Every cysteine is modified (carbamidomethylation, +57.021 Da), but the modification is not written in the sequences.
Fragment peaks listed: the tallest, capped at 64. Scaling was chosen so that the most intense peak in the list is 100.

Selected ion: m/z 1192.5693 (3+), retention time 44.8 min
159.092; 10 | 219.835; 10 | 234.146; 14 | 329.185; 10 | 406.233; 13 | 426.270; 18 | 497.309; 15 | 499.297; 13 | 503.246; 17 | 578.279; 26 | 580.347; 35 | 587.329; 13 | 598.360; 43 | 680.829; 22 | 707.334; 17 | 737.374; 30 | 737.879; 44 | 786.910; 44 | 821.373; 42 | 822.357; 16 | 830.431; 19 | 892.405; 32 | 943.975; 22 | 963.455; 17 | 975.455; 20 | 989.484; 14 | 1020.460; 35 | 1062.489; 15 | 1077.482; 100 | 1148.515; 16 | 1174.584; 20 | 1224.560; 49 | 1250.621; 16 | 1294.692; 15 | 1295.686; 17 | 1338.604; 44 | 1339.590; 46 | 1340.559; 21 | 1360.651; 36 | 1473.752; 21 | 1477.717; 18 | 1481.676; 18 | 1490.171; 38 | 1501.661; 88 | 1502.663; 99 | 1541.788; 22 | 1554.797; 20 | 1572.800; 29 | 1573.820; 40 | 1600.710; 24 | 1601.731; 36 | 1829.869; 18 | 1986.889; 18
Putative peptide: IVGGVATPSGN(deam)GYWLVSSTGAVYNFGGAANEGDTASK [highly likely]
Calculated mass: 3574.6852 Da | Error: +0.2 ppm | Bonds covered: 21 of 36 | Organism: Ferrimicrobium acidiphilum | Precursor neutral mass: 3574.686 Da
What each peak is: 234.15 is y2 | 406.23 is y4 | 578.28 is y6 | 707.33 is y7 | 821.37 is y8 | 892.41 is y9 | 963.46 is y10 | 1020.46 is y11 | 1077.48 is y12 | 1224.56 is y13 | 1338.60 is y14 | 1501.66 is y15 | 1600.71 is y16 | 1829.87 is y19 | 426.27 is b5 | 497.31 is b6 | 598.36 is b7 | 1174.58 is b13 | 1360.65 is b14 | 1473.75 is b15 | 1572.80 is b16 | 503.25 is y5-H2O | 1986.89 is y21-NH3 | 580.35 is b7-H2O | 1554.80 is b16-H2O | 329.19 is internal GVAT | 159.09 is W immonium | 1502.66 is y15 iso1

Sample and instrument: In terms of species, the sample is from Ferrimicrobium acidiphilum DSM 19497. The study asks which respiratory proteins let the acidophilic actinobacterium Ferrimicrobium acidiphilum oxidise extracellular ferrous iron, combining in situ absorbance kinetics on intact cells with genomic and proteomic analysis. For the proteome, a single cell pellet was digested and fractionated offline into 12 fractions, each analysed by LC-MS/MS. The sample: strain: DSM 19497; material: cells. Enzyme used for proteolysis: trypsin. The fragmentation method was HCD, and the measurements were made on Orbitrap Fusion.